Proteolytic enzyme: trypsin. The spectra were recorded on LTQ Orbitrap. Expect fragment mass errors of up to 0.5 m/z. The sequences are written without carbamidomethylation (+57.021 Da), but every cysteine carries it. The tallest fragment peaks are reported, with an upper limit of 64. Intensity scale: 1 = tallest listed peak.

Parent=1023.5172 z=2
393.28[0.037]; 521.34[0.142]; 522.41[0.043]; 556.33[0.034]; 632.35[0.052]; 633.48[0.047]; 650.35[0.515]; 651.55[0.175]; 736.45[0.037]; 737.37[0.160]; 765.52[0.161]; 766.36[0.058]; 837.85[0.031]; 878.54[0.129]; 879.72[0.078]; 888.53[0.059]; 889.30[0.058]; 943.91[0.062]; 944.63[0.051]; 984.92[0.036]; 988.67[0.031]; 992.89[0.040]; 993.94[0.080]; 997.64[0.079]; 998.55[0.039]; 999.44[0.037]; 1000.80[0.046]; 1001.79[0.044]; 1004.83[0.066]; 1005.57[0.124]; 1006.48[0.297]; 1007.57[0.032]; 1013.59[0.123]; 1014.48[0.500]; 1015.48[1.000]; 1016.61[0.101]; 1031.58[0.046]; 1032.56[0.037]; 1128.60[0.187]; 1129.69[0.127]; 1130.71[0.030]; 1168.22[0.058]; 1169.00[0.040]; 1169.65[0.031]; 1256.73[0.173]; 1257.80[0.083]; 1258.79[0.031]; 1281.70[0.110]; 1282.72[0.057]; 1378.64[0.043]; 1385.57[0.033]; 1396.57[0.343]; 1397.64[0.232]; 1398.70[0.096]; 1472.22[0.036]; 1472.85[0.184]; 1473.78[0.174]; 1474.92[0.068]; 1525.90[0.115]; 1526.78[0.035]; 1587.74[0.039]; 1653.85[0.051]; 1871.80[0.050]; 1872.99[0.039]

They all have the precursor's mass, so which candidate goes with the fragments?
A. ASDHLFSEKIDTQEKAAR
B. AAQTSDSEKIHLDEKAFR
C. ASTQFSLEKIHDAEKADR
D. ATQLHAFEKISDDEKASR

B
How many b and y ions does each candidate match? 7 for A, 21 for B, 4 for C and 1 for D.

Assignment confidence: confident
Fragment annotation: {"1015.48": "y8", "650.35": "y5", "1014.48": "precursor-H2O 2+", "1396.57": "b13", "1397.64": "b13 iso1", "1128.60": "y9", "1472.85": "y12", "651.55": "y5 iso1", "1473.78": "y12 iso1", "1256.73": "y10", "765.52": "y6", "737.37": "y12 2+", "521.34": "y4", "878.54": "y7", "1129.69": "y9 iso1", "1013.59": "b10-H2O", "1525.90": "b14", "1281.70": "b12", "1016.61": "y8 iso1", "1257.80": "y10 iso1", "997.64": "y8-H2O", "879.72": "y7 iso1", "888.53": "y15 2+", "766.36": "y6 iso1", "1282.72": "b12 iso1", "632.35": "y5-H2O", "1653.85": "b15", "1871.80": "b17", "1031.58": "b10", "1378.64": "b13-H2O", "522.41": "y4 iso1", "1872.99": "b17 iso1", "1587.74": "y13", "1032.56": "b10 iso1", "393.28": "y3", "1526.78": "b14 iso1", "556.33": "b6-H2O", "837.85": "y14 2+"}